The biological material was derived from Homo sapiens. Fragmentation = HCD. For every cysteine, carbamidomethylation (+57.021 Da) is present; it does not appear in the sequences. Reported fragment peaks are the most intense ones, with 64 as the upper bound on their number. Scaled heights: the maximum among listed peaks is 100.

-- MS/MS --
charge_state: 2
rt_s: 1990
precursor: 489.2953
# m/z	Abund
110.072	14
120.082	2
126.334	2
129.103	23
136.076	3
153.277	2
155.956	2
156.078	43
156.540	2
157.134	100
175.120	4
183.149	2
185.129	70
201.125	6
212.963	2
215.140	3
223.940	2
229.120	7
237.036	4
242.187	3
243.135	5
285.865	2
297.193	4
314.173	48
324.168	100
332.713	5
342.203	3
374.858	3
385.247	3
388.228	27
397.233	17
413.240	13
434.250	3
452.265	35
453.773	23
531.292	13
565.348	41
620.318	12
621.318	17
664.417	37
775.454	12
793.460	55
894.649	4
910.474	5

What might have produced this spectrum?
ALEVIKPAH 0.99

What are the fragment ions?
{"156.078": "y1", "324.168": "y3", "452.265": "y4", "565.348": "y5", "664.417": "y6", "332.713": "y6++", "793.460": "y7", "397.233": "y7++", "453.773": "y8++", "185.129": "b2", "314.173": "b3", "413.240": "b4", "434.250": "y4-H2O", "775.454": "y7-H2O", "388.228": "y7-H2O++", "157.134": "a2", "385.247": "a4", "201.125": "internal EV-CO", "215.140": "internal LE-CO", "229.120": "internal EV", "242.187": "internal IK", "243.135": "internal LE", "297.193": "internal KPA", "342.203": "internal LEV", "110.072": "immonium H"}

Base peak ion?
m/z 157.134 is assigned as a2, that is, the first 2 residues (AL), charge 1+, minus CO.

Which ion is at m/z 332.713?
Ion y6++ is the peak at m/z 332.713: the last 6 residues (VIKPAH), charge 2+.